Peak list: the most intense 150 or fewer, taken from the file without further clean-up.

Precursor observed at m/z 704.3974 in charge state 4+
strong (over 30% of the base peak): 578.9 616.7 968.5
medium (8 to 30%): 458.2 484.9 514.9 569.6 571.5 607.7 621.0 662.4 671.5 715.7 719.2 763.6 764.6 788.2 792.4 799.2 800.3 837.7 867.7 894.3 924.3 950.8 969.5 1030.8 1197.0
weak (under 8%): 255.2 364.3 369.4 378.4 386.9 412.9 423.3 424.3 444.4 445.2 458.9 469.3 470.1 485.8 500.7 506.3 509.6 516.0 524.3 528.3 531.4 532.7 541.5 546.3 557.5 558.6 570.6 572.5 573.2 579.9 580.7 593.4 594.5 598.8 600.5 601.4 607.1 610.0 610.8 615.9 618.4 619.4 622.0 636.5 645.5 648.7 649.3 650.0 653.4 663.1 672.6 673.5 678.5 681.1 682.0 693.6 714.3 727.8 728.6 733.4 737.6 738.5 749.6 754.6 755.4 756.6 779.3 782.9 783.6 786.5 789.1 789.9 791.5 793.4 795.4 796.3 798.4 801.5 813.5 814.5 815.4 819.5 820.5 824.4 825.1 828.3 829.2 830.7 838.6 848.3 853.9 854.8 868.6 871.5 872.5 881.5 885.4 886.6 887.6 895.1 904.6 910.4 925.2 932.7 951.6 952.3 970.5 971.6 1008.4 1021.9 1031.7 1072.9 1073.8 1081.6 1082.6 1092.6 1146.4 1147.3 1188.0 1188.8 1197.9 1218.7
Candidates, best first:
  [TMTpro]-LLSHC[Carbamidomethyl]LLVTLAAHLPAEFTPAVH | secure
Error: +0.6 ppm; Backbone bonds with an ion: 15 of 22; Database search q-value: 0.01; Protein: Hemoglobin subunit alpha (HBA1, P69905); Protein positions: 101-123; Order not fixed by the main ion series: L1-S3, T9-L10, A16-E17, P20-H23
Annotated peaks: {"423.3": "y4", "871.5": "y8", "968.5": "y9", "484.9": "y9^2", "1081.6": "y10", "610.0": "y11^2", "645.5": "y12^2", "681.1": "y13^2", "788.2": "y15^2", "837.7": "y16^2", "894.3": "y17^2", "950.8": "y18^2", "1030.8": "y19^2", "618.4": "b3", "755.4": "b4", "458.2": "b5^2", "514.9": "b6^2", "571.5": "b7^2", "621.0": "b8^2", "763.6": "b11^2", "799.2": "b12^2", "867.7": "b13^2", "578.9": "b13^3", "924.3": "b14^2", "616.7": "b14^3", "715.7": "b17^3", "1146.4": "b18^2", "1197.0": "b19^2", "671.5": "y6 or b9^2", "424.3": "y4+i", "619.4": "b3+i", "756.6": "b4+i", "872.5": "y8+i", "969.5": "y9+i", "1082.6": "y10+i"}

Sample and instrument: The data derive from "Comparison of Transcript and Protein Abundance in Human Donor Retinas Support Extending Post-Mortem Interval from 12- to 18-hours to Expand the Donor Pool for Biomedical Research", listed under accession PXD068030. Biological source: Homo sapiens. Sample conditions: material: retina (macular punch inferior to fovea); mixed in multiplex: post-mortem interval 12 h and 18 h, 7 donors; fraction: high pH fraction 50% acetonitrile. Protease: trypsin. Spectra were recorded on Orbitrap Eclipse using CID fragmentation. Low-resolution MS/MS; allow 0.5 m/z on fragment masses.